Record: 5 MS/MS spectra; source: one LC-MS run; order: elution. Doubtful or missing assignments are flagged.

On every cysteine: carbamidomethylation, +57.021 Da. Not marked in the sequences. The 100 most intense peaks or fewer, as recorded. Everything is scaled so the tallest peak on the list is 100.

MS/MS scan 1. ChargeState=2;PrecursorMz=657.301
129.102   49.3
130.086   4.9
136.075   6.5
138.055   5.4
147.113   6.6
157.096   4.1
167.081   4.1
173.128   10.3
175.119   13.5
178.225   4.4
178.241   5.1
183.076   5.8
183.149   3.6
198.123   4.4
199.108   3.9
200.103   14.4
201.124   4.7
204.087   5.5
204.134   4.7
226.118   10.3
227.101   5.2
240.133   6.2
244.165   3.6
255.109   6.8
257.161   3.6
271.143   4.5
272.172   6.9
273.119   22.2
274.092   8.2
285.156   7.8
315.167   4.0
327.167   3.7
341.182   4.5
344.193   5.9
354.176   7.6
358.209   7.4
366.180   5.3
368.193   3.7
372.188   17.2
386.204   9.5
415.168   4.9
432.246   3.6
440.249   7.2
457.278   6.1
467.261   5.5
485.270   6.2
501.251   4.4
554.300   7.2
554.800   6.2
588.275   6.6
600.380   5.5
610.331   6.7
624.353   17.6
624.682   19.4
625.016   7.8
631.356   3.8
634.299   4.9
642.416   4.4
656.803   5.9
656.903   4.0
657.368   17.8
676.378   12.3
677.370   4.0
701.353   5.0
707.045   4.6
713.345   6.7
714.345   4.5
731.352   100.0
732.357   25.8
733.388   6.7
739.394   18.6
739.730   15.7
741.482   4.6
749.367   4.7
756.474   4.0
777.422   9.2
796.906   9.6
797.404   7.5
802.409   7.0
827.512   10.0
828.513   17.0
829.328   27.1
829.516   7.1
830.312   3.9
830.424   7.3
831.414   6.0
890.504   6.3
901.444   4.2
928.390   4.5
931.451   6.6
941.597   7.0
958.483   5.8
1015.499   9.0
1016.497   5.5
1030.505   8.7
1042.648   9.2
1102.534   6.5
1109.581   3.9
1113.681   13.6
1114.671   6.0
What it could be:
1) LSGGAVPS(ph)ASMTR (60%)
2) LSGGAVPSAS(ph)MTR (35%)
Assignments (top candidate):
a2 173.13
y1 175.12
b2 201.12
b3-H2O 240.13
int SGGA 273.12
int GGAV 285.16
b4 315.17
a5 358.21
y7-H3PO4++ 366.18
b5-H2O 368.19
b5 386.20
y7++ 415.17
a6 457.28
b6-H2O 467.26
b6 485.27
y6-H3PO4 634.30
y7-H3PO4 731.35
y7-H3PO4 isotope 732.36
y7 829.33
y8-H3PO4 830.42
y8 928.39
y10-H3PO4 958.48
y11-H3PO4 1015.50
y11-H3PO4 isotope 1016.50
y12-H3PO4 1102.53

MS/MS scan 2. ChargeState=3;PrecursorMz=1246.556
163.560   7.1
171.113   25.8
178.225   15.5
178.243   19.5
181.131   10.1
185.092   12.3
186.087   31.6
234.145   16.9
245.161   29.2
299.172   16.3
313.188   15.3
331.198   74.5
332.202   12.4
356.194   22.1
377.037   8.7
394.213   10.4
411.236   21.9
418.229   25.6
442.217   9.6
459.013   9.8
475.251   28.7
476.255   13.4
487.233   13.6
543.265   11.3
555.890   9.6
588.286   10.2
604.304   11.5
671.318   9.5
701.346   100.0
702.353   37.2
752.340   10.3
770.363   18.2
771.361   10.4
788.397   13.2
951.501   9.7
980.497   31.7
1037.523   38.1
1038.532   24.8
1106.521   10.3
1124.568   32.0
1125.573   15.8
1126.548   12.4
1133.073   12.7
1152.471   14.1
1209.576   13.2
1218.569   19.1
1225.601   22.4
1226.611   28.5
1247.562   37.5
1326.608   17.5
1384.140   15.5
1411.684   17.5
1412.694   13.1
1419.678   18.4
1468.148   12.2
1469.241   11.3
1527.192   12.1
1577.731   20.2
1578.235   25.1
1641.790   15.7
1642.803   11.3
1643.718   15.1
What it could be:
1) GLGQMTTNADTDGDSYKDKTESVTSGPLS(ph)PEGSPSK (99%)
Share of listed intensity explained: 60%
Assignments:
b2 171.11
int SP 185.09
int GQ 186.09
y2 234.15
int LGQ 299.17
y3-H2O 313.19
y3 331.20
y3 isotope 332.20
b4 356.19
y4 418.23
y5 475.25
y5 isotope 476.26
b5 487.23
b6 588.29
b7-H2O 671.32
y7 701.35
y7 isotope 702.35
y8-H3PO4 770.36
y8-H3PO4 isotope 771.36
y10-H3PO4 980.50
y11-H3PO4 1037.52
y11-H3PO4 isotope 1038.53
y12-H3PO4 1124.57
y12-H3PO4 isotope 1125.57
y13-H3PO4 1225.60
y13-H3PO4 isotope 1226.61
y28++ 1468.15
y17-H3PO4 1641.79
y17-H3PO4 isotope 1642.80

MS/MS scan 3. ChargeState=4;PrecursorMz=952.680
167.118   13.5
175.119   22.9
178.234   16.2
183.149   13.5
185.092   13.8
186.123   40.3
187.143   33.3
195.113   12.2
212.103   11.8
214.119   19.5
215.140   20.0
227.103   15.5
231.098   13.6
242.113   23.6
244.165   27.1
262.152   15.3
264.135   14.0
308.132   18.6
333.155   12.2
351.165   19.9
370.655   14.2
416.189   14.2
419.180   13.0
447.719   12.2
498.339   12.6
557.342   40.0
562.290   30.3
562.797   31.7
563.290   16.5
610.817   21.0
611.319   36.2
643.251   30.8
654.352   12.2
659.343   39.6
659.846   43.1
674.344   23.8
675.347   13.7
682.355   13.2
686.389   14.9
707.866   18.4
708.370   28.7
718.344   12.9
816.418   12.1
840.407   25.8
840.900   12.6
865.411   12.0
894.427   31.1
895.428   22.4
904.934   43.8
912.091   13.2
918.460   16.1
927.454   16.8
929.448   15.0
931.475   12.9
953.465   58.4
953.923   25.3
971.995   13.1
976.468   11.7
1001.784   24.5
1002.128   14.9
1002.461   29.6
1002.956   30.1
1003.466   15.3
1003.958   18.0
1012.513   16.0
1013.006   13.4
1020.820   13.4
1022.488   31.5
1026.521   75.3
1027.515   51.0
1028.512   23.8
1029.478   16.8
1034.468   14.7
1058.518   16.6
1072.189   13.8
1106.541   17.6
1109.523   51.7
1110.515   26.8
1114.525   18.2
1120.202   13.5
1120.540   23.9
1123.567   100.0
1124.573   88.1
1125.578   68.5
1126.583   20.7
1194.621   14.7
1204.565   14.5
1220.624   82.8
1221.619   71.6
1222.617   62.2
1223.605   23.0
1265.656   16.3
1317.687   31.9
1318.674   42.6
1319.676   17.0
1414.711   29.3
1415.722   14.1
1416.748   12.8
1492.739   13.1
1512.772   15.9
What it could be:
1) TLGSQSFNTSDSTMLT(ph)PPSS(ph)PPPPPPPNEEPATLR (15%)
2) TLGSQSFNTS(ph)DSTMLTPPSS(ph)PPPPPPPNEEPATLR (10%)
3) TLGSQSFNTSDS(ph)TMLTPPSS(ph)PPPPPPPNEEPATLR (10%)
4) TLGS(ph)QSFNTSDSTMLTPPSS(ph)PPPPPPPNEEPATLR (5%)
Assignments (top candidate):
y1 175.12
y3-H2O++ 186.12
a2 187.14
b2 215.14
a3 244.17
y5 557.34
y10++ 562.29
y10++ isotope 562.80
y11++ 610.82
int PPSS(ph)PP 643.25
y12++ 659.34
y12++ isotope 659.85
y6 686.39
y13++ 707.87
y13++ isotope 708.37
y18-H3PO4++ 931.48
y9 1026.52
y10-NH3 1106.54
y10 1123.57
y10 isotope 1124.57
y10 2nd isotope 1125.58
y10 3rd isotope 1126.58
y11 1220.62
y11 isotope 1221.62
y11 2nd isotope 1222.62
y12 1317.69
y13 1414.71
y13 isotope 1415.72

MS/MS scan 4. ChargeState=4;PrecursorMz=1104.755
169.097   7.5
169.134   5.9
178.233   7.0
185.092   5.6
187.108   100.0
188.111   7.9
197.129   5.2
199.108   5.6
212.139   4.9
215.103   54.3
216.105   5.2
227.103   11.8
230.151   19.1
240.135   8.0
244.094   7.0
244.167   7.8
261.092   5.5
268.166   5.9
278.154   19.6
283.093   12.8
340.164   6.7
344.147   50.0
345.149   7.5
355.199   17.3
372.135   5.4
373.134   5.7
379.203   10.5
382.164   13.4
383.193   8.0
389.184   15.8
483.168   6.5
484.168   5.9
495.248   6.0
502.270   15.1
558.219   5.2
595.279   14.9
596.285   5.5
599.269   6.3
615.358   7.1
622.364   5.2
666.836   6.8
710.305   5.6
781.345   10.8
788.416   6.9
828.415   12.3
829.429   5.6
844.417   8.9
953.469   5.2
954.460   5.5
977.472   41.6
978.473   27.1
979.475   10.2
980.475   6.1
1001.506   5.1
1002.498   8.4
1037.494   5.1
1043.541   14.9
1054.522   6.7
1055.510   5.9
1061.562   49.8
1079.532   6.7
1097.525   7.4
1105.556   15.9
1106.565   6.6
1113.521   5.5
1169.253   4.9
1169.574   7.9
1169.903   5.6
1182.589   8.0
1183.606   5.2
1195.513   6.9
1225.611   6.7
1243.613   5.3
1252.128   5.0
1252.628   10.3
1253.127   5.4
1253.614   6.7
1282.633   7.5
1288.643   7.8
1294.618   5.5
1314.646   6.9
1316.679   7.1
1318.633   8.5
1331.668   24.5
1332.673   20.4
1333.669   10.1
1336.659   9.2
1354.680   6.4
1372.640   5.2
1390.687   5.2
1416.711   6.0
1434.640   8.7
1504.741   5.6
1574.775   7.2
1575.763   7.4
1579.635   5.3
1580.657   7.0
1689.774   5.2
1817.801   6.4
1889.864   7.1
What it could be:
1) DVEMGNS(ph)VIEENEMKKPYQLIAQDNEPEKPVADSETKM (80%)
2) DVEMGNSVIEENEMKKPY(ph)QLIAQDNEPEKPVADSETKM (10%)
Assignments (top candidate):
a2 187.11
a2 isotope 188.11
b2 215.10
b2 isotope 216.11
int PVA 268.17
y2 278.15
b3 344.15
b3 isotope 345.15
int PEK 355.20
int EEN 373.13
y3 379.20
int PVAD 383.19
int PYQ 389.18
int PYQL 502.27
y5 595.28
y5 isotope 596.29
int PVADSE 599.27
int PYQLI 615.36
int PEKPVA 622.36
y6 710.31
y7 781.35
y9 977.47
y9 isotope 978.47
y9 2nd isotope 979.48
y9 3rd isotope 980.48
y22-NH3++ 1243.61
y22++ 1252.13
y22++ isotope 1252.63
y22++ 2nd isotope 1253.13
y12-NH3 1314.65
y12 1331.67
y12 isotope 1332.67
y12 2nd isotope 1333.67
b24-H3PO4++ 1372.64
y15 1689.77

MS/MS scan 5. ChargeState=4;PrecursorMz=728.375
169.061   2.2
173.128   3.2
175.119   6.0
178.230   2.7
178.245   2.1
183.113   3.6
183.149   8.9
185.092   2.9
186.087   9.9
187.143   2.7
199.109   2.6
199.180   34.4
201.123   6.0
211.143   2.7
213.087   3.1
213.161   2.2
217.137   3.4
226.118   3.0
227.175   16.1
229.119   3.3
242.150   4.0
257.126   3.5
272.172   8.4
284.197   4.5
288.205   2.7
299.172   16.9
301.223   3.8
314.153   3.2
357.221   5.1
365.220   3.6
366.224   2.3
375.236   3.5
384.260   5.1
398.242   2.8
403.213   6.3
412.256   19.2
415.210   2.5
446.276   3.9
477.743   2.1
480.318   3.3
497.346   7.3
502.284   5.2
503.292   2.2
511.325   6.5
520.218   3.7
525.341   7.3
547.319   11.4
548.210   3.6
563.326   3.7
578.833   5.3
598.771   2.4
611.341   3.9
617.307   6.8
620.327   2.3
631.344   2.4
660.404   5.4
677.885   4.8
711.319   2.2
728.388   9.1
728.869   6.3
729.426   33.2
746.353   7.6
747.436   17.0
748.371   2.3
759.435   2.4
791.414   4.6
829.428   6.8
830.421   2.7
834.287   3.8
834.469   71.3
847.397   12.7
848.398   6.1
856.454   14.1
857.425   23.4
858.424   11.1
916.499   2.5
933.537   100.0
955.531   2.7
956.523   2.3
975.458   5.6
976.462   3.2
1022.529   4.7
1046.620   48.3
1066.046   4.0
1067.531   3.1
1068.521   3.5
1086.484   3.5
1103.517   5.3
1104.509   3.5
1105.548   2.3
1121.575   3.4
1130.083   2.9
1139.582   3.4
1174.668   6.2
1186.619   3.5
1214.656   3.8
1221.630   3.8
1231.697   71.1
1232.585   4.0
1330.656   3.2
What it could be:
1) IPVPSS(ph)PVPIATIDLVQQQTEDVMPR (65%)
2) IPVPS(ph)SPVPIATIDLVQQQTEDVMPR (25%)
Assignments (top candidate):
y1 175.12
a2 183.15
b2 211.14
y2 272.17
y3 403.21
y4 502.28
y4 isotope 503.29
b6-H3PO4 563.33
y5 617.31
y6 746.35
b8-H3PO4 759.44
a8 829.43
y7 847.40
y7 isotope 848.40
b8 857.43
b8 isotope 858.42
y8 975.46
y8 isotope 976.46
y9-NH3 1086.48
y9 1103.52
b12-H2O 1221.63
y11 1330.66

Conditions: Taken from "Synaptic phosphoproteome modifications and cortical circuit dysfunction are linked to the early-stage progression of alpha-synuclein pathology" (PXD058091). In terms of species, the sample is from Mus musculus. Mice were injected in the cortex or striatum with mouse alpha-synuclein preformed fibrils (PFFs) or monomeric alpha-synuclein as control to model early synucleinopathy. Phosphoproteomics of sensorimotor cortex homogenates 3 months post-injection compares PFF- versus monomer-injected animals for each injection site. The sample: strain: C57; material: sensorimotor cortex homogenate; treatment: alpha-synuclein preformed fibrils; time: 3 months post-injection; extract: phosphopeptide enrichment (PolyMAC). Proteins were proteolysed with trypsin. Instrument: Orbitrap Fusion Lumos (fragmentation by HCD).